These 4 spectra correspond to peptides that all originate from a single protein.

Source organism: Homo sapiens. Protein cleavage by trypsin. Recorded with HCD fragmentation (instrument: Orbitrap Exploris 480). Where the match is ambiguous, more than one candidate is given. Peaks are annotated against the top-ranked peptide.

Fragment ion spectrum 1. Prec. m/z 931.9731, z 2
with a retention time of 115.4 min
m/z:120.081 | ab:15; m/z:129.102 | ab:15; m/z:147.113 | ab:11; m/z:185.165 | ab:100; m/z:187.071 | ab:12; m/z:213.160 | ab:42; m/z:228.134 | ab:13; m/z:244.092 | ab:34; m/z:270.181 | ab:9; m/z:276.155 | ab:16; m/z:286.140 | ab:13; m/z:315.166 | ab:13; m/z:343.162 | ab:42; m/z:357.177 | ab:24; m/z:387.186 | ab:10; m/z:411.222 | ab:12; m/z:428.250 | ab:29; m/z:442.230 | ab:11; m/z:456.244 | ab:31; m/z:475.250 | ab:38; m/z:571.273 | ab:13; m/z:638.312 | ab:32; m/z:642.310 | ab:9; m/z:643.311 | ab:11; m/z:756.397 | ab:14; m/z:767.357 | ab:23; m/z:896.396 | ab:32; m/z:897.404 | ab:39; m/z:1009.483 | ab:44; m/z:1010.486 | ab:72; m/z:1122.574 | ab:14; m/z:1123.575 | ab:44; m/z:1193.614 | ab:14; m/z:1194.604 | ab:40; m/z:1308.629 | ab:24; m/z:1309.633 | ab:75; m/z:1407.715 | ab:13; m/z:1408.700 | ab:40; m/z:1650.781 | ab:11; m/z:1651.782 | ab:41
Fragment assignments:
mz,ion
147.113,y1 +K
276.155,y2 +E
475.250,y4 +AQ
638.312,y5 +Y
767.357,y6 +E
896.396,y7 +E
1009.483,y8 +L
1122.574,y9 +L
1193.614,y10 +A
1308.629,y11 +D
1407.715,y12 +V
1650.781,y15 +GGE
213.160,b2 +VL
270.181,b3 +G
456.244,b5 +GE
129.102,y1-H2O
387.186,y3-NH3
185.165,a2
428.250,a5
187.071,internal-GE
228.134,internal-LGG
244.092,internal-GGE
286.140,internal-GEV
343.162,internal-GGEV
357.177,internal-LGGE
Sequence: VLGGEVDALLEEYAQEK
Posterior probability: 0.99
Could also be: none

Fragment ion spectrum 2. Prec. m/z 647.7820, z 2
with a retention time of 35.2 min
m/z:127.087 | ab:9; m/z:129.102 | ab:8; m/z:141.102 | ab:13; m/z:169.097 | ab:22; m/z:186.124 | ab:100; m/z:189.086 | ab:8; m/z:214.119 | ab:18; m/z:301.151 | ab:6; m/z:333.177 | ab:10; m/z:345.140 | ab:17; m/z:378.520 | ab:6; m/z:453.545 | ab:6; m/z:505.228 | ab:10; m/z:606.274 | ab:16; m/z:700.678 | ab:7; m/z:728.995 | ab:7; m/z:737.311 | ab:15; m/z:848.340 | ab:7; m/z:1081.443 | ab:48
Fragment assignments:
mz,ion
505.228,y4
606.274,y5 +T
737.311,y6 +M
1081.443,y9 +SEQ
214.119,b2 +NV
301.151,b3 +S
129.102,y1-H2O
848.340,y7-NH3
186.124,a2
345.140,internal-SEQ
Sequence: NVSEQMTNEDK
Posterior probability: 0.99
Could also be: none

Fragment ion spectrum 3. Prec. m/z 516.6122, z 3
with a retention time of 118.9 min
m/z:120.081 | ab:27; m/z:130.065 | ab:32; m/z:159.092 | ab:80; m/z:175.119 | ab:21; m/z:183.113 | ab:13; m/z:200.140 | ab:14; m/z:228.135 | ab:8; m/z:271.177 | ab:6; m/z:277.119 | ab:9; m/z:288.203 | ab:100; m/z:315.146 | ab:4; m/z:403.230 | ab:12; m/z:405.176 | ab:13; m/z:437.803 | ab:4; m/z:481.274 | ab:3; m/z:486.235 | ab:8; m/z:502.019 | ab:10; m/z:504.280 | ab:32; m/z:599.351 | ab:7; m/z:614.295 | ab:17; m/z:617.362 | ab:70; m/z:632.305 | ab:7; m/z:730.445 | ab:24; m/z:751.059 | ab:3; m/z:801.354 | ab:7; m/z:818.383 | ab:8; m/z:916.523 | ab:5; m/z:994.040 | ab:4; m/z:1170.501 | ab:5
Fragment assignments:
mz,ion
175.119,y1 +R
288.203,y2 +L
403.230,y3 +D
504.280,y4 +T
617.362,y5 +L
730.445,y6 +L
916.523,y7 +W
228.135,b2 +QV
632.305,b5 +FEQ
818.383,b6 +W
271.177,y2-NH3
599.351,y5-H2O
486.235,b4-H2O
614.295,b5-H2O
801.354,b6-NH3
200.140,a2
277.119,internal-FE
315.146,internal-QW
405.176,internal-FEQ
120.081,Imm-F
159.092,Imm-W
Sequence: QVFEQWLLTDLR
Posterior probability: 0.99
Could also be: none

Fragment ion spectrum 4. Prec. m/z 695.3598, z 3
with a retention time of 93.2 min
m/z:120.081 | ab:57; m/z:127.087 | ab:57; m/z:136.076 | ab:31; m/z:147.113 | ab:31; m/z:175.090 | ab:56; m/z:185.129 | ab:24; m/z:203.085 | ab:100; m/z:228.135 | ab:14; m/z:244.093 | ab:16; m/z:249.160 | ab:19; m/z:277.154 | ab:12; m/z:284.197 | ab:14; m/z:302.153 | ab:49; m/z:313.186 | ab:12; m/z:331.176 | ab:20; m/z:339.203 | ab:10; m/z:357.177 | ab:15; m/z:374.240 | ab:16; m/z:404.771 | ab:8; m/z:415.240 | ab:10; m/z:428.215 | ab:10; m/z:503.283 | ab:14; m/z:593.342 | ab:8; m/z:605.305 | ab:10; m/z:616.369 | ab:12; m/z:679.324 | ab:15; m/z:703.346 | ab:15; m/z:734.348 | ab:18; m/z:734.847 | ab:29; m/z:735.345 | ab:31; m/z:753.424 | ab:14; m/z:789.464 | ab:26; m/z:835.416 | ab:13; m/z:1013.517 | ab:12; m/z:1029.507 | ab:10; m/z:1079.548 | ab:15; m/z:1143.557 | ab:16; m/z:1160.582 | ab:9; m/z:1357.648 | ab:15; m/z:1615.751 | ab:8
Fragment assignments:
mz,ion
147.113,y1 +K
374.240,y3 +NL
503.283,y4 +E
616.369,y5 +L
753.424,y6 +H
1029.507,y8 +M(ox)E
1143.557,y9 +N
1357.648,y11 +DV
679.324,y11++
835.416,y14++ +ALQ
203.085,b2 +AM
302.153,b3 +V
415.240,b4 +L
734.847,b13++
1079.548,y9-CH4SO
734.348,y12-H2O++
175.090,a2
185.129,internal-LA
228.135,internal-NL
244.093,internal-QD
284.197,internal-VLA
313.186,internal-ALQ
357.177,internal-LQD
428.215,internal-ALQD
735.345,b13++ M+1
Sequence: AMVLALQDVNM(ox)EHLENLK
Posterior probability: 0.90
Could also be: none

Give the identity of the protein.
RecQ-mediated genome instability protein 1 (RMI1, Q9H9A7).

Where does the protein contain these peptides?
QVFEQWLLTDLR (51-62), VLGGEVDALLEEYAQEK (189-205), NVSEQMTNEDK (377-387), AMVLALQDVNMEHLENLK (603-620).

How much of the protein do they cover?
58 of 625 residues (9%).